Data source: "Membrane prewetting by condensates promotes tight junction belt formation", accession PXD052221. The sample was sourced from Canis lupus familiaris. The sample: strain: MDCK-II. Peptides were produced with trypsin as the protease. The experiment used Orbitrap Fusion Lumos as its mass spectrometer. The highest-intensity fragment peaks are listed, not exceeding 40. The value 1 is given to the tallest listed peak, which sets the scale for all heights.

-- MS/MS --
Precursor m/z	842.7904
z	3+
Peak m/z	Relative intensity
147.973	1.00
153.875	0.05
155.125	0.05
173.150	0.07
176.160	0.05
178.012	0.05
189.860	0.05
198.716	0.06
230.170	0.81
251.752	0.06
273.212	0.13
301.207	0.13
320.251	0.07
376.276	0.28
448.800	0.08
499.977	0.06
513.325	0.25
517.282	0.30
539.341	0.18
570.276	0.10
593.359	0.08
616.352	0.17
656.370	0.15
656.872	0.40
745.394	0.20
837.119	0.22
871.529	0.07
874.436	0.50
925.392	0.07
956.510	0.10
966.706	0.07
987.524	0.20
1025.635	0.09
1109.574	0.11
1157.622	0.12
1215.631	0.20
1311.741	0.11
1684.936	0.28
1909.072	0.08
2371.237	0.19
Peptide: [+229.1629]-ASEVEEILDGNDEK[+229.1629]YK[+229.1629]
ID confidence: high
Also possible: -
Molecular formula: C102[13C]12H183N22[15N]3O38
Monoisotopic mass: 2525.3469 Da
Intensity explained: 55%
Cleavages seen: 11 of 15
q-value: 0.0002
Observed mass: 2525.349 Da
Identified fragments:
* 230.170 = tag ion
* 273.212 = a1
* 301.207 = b1
* 376.276 = y1
* 448.800 = y3^2
* 513.325 = y4^2
* 517.282 = b3
* 539.341 = y2
* 616.352 = b4
* 656.370 = y7^2
* 745.394 = b5
* 837.119 = p-17^3
* 874.436 = b6
* 987.524 = b7
* 1025.635 = y4
* 1215.631 = b9
* 1311.741 = y7